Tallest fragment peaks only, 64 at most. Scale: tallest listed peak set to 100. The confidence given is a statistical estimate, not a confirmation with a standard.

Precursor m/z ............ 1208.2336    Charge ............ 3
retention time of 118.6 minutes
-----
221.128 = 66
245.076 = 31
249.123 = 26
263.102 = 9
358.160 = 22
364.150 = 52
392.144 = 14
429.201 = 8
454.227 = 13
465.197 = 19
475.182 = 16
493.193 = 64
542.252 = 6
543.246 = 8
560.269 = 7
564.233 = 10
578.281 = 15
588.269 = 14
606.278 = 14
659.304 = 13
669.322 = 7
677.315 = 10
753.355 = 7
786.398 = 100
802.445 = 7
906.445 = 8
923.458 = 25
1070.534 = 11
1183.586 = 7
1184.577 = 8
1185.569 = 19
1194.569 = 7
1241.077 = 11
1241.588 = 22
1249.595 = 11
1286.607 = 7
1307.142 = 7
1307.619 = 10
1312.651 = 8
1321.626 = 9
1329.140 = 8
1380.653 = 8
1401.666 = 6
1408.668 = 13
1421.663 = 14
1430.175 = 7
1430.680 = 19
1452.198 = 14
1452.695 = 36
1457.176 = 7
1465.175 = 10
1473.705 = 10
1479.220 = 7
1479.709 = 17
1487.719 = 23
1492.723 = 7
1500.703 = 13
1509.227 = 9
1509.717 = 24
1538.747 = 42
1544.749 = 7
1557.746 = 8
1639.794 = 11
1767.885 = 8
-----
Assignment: TFDEIASGFR(+0.98)QGGASQSDKTPEELFHPLGADSQV
Posterior probability: 40%
Measured neutral mass: 3621.679 Da
Assignments: {"y8": 786.398, "a2": 221.128, "b4": 493.193, "b3": 364.150, "y14": 1538.747, "internal DE": 245.076, "b2": 249.123, "y9": 923.458, "y29++ 13C": 1509.717, "internal DEI": 358.160, "y24-NH3++ 13C": 1241.588, "y27++ 13C": 1430.680, "y23++": 1185.569, "a4": 465.197, "b4-H2O": 475.182, "a5": 578.281, "internal FDE": 392.144, "b5": 606.278, "b5-H2O": 588.269, "y27-NH3++": 1421.663, "b6-H2O": 659.304, "internal PLGAD": 454.227, "y29-NH3++": 1500.703, "y24-NH3++": 1241.077, "y15": 1639.794, "y24++": 1249.595, "y10": 1070.534, "y28-NH3++": 1465.175, "b6": 677.315, "y28++": 1473.705, "y29++": 1509.227, "internal FD": 263.102, "internal DEIA": 429.201, "y12": 1312.651, "y16": 1767.885, "internal PEELFH": 753.355, "y27++": 1430.175, "y26++": 1401.666}

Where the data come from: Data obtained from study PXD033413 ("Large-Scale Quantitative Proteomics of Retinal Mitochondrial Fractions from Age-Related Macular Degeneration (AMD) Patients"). The sample is from Homo sapiens. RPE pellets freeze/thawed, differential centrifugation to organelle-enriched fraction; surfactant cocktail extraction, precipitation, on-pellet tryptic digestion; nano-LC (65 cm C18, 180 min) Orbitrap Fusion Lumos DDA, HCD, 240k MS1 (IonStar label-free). The sample: material: retinal pigment epithelium, organelle-enriched fraction; clinical group: early AMD (Minnesota Grading System stage 2). Cleavage enzyme: trypsin. Run on Orbitrap Fusion Lumos.